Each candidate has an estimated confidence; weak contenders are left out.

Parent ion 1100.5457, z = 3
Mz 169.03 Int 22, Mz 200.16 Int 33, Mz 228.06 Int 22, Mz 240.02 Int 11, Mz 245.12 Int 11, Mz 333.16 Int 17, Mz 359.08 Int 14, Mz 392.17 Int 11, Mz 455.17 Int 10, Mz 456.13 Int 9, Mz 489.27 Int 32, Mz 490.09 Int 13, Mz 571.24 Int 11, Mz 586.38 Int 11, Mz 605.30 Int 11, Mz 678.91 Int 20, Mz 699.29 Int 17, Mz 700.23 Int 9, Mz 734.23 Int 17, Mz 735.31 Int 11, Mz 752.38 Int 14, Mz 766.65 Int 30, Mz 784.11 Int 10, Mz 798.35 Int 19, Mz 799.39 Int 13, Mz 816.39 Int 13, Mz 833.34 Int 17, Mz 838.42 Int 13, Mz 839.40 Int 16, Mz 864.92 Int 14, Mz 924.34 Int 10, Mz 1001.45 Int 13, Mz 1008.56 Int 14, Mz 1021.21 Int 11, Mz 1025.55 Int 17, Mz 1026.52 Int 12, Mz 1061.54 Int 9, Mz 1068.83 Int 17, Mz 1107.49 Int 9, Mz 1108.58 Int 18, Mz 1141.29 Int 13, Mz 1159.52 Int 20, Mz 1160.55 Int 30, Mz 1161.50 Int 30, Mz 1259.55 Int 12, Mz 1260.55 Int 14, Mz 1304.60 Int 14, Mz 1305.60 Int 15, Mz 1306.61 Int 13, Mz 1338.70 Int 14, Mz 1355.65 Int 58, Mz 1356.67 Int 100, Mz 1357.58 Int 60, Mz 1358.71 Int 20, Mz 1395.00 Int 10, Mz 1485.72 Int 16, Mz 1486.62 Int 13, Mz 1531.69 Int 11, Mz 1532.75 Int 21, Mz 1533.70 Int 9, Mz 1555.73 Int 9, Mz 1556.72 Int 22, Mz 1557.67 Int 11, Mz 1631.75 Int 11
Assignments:
ion	m/z
y2	333.16
y4	489.27
y4(2+)	245.12
y7	838.42
y8	1001.45
y10	1159.52
y12	1355.65
y14	1555.73
b2	228.06
b10(2+)	571.24
b13	1532.75
b14	1631.75
b14(2+)	816.39
y5-18	586.38
b4-17	455.17
b9-18	1008.56
b21-18(2+)	1141.29
a2	200.16
y4 iso1	490.09
b13 iso1	1533.70
First choice: NIN(+0.98)EDIVKVDFEDVIAEPVGTYSFDGVWK 50% / NINEDIVKVDFEDVIAEPVGTYSFDGVWK selected as M+1 5% / anything else 45%
The 1 Da shift has two readings: isotope or deamidation.
Precursor neutral mass: 3298.615 Da

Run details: The sample derives from Homo sapiens. Sample details: material: skeletal muscle biopsy; clinical group: healthy (no neuromuscular disorder); extract: whole tissue protein lysate, tryptic digest. Peptides were produced with trypsin as the protease. Acquisition details: instrument Orbitrap Fusion Lumos, fragmentation HCD. Fragments were measured at unit resolution, so match them within 0.5 m/z.